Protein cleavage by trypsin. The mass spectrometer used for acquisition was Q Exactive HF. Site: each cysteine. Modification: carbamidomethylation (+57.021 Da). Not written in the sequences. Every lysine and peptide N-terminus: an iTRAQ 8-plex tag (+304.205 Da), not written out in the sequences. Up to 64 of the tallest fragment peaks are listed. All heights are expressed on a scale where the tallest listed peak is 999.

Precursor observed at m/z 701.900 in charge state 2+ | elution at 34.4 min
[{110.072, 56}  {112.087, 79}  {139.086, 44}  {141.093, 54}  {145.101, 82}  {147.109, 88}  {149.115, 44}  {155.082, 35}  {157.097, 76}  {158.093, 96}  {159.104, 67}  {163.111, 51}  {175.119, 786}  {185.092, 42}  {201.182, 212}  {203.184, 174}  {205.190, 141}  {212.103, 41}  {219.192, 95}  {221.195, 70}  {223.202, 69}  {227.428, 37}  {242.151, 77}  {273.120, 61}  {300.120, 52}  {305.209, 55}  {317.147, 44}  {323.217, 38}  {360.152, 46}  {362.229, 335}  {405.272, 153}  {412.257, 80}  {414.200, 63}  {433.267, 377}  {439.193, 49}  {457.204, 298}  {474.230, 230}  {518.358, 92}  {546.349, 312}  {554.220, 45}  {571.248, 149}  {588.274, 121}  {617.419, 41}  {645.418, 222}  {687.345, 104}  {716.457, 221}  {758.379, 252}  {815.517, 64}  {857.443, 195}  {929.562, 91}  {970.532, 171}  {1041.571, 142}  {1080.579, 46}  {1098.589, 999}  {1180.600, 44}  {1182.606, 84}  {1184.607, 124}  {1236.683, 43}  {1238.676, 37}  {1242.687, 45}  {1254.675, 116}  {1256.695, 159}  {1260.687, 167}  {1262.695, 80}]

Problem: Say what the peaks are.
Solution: 112.087: imm(R-NH3), 157.097: int PS-CO, 158.093: y_1-NH3, 175.119: y_1, 185.092: int PS, 212.103: int NP, 273.120: y_2-NH3, 300.120: int PSD, 305.209: tag ion, 360.152: y_3-NH3, 362.229: b_1, 405.272: a_2, 433.267: b_2, 457.204: y_4-NH3, 474.230: y_4, 518.358: a_3, 546.349: b_3, 571.248: y_5-NH3, 588.274: y_5, 645.418: b_4, 687.345: y_6, 716.457: b_5, 758.379: y_7, 815.517: b_6, 857.443: y_8, 929.562: b_7, 970.532: y_9, 1041.571: y_10

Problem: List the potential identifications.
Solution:
* GALVAVNPSDR - 0.99